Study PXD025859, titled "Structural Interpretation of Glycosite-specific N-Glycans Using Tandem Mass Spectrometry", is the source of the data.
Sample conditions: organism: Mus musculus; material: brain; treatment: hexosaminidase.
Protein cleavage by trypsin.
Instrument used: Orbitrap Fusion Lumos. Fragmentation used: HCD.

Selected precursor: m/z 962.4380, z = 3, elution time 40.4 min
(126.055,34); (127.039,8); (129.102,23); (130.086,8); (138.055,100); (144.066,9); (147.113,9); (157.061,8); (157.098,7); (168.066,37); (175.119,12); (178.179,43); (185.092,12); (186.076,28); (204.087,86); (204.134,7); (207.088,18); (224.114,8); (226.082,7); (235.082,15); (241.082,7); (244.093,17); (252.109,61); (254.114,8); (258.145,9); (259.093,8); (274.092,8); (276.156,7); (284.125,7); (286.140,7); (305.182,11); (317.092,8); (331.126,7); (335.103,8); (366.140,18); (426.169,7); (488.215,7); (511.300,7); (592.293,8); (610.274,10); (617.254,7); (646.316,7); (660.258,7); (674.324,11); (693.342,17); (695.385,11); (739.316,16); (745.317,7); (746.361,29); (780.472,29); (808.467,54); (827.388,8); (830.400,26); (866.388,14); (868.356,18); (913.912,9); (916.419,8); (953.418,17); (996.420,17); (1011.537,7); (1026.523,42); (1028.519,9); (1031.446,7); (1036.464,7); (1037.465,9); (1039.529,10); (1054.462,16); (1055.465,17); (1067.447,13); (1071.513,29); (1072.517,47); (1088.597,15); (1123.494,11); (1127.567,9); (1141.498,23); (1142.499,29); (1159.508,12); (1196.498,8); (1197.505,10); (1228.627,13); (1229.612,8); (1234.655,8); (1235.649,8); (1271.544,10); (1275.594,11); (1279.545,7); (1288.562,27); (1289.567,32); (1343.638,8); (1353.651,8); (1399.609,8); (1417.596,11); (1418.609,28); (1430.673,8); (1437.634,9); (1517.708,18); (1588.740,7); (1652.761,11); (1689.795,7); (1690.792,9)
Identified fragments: 147.11 is y1 +K, 276.16 is y2 +E, 592.29 is y5 +TSQ, 693.34 is y6 +T, 830.40 is y7 +H, 1026.52 is y9 +PV, 1127.57 is y10 +T, 1228.63 is y11 +T, 1343.64 is y12 +D, 1430.67 is y13 +S, 1517.71 is y14 +S, 1588.74 is y15 +A, 1689.80 is y16 +T, 252.11 is b2 +HN, 610.27 is b5 +PFN, 739.32 is b6 +E, 868.36 is b7 +E, 996.42 is b8 +Q, 1067.45 is b9 +A, 1196.50 is b10 +E, 129.10 is y1-18, 130.09 is y1-17, 258.15 is y2-18, 235.08 is b2-17, 426.17 is b7-17^2, 1279.55 is b11-18, 224.11 is a2, 488.22 is internal PFNE, 617.25 is internal PFNEE, 745.32 is internal PFNEEQ, 1197.51 is b10 isotope, 1690.79 is y16 isotope
Top candidate: HNPFNEEQAETASSDTTPVHTTSQEK
P(correct): 99%
Next best: nothing close
Mods: none
Precursor mass error: +6.0 ppm
Share of listed intensity explained: 27%
Source protein: Pleckstrin homology domain-containing family M member 2 (Plekhm2, Q80TQ5)
Residues: 249-274
Taxon: Mus musculus
Observed mass: 2884.292 Da
Residues whose order the peaks leave open: H1-N2, P3-N5, P18-V19, T22-Q24